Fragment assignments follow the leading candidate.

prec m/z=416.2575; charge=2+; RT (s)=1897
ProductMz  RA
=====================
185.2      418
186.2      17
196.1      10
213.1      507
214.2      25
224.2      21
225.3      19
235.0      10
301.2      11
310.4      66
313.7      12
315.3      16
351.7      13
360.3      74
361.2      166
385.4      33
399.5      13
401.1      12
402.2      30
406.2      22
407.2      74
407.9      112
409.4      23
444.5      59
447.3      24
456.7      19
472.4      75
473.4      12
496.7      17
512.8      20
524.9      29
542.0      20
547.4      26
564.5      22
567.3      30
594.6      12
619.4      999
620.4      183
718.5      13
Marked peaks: 185.2 [a2] | 213.1 [b2] | 310.4 [y5(2+)] | 360.3 [b3] | 385.4 [y3] | 407.2 [p-18(2+)] | 447.3 [b4] | 472.4 [y4] | 473.4 [y4 13C] | 619.4 [y5] | 620.4 [y5 13C]
Sequences that fit:
1. LVFSPLR - highly likely
PTMs: none
Formula: C40H66N10O9
Intensity explained: 75%
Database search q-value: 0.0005
Protein: Large ribosomal subunit protein uL15/eL18 domain-containing protein (Tb05.6E7.1030, Q57U68)
Residues: 170-176
Order not fixed by the main ion series: L1-V2, P5-R7

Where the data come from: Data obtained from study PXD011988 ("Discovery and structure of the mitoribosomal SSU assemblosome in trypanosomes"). Sampled organism(s): Trypanosoma brucei brucei TREU927. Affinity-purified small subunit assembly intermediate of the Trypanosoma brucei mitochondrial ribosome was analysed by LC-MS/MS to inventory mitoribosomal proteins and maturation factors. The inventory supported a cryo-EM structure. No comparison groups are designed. The sample was digested using trypsin. Data were collected on LTQ Orbitrap Elite. MS2 resolution: low (0.5 m/z tolerance).